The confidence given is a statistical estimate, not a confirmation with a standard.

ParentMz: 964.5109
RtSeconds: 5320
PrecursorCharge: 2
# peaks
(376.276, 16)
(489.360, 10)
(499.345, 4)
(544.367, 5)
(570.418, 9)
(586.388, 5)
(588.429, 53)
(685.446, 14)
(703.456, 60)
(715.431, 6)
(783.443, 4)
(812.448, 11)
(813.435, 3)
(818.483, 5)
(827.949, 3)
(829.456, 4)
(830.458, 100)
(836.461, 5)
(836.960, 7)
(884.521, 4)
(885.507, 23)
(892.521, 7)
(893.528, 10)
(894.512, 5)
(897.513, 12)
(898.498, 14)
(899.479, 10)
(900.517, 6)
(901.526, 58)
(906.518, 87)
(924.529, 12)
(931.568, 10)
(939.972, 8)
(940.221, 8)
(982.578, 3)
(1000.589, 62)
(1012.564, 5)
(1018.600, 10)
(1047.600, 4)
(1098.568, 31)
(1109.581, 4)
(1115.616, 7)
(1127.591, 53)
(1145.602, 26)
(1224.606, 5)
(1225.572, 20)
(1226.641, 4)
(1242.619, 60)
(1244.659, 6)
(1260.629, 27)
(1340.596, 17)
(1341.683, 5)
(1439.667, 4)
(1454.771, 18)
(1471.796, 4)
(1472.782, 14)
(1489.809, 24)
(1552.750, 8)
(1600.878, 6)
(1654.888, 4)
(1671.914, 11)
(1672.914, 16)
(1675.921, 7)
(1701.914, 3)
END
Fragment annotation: y1 +K[TMT6plex] (376.276), y2 +L (489.360), y3 +V (588.429), y4 +D (703.456), y5 +D (818.483), y6 +L (931.568), y7 +S[Phospho] (1098.568), b3 +[TMT6plex]-SIR (586.388), b4 +E (715.431), b5 +D (830.458), b8 +S[Phospho]LD (1225.572), b9 +D (1340.596), b10 +V (1439.667), b11 +L (1552.750), y3-H2O (570.418), y4-H2O (685.446), y7-H3PO4 (1000.589), y8-H3PO4 (1115.616), y9-H3PO4 (1244.659), b5-H2O (812.448), b5-NH3 (813.435), b6-H3PO4 (899.479), b7-H3PO4 (1012.564), b8-H3PO4 (1127.591), b9-H3PO4 (1242.619), b10-H3PO4 (1341.683), b11-H3PO4 (1454.771)
Best candidate: [TMT6plex]-SIREDS[Phospho]LDDVLK[TMT6plex]
Confidence in the match: 99%
Modified residues: a TMT 6/10/11-plex tag on the N-terminus, phosphorylation on S6 and a TMT 6/10/11-plex tag on K12
Formula: C74[13C]8H141N18[15N]2O30P
Calculated mass: 1927.0069 Da
Error: +0.2 ppm
Explained intensity: 57%
Bond coverage: 9 of 11
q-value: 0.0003
Protein's organism: Plasmodium falciparum
Precursor neutral mass: 1927.007 Da
Order not shown by the fragments: S1-R3

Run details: Organism of origin: Plasmodium falciparum 3D7. Conditions of this sample: strain: 3D7 DiCre PP7-HA:loxP; material: schizonts (saponin-lysed parasite pellet); medium: RPMI 1640 with Albumax II in human erythrocytes; extract: SMOAC phosphopeptide enrichment, basic reversed-phase fractionation; tmt channels: vehicle (DMSO) vs rapamycin-induced PP7 disruption, 5 each; fraction: fraction 4. The digestion used trypsin. Measured on Orbitrap Eclipse (CID).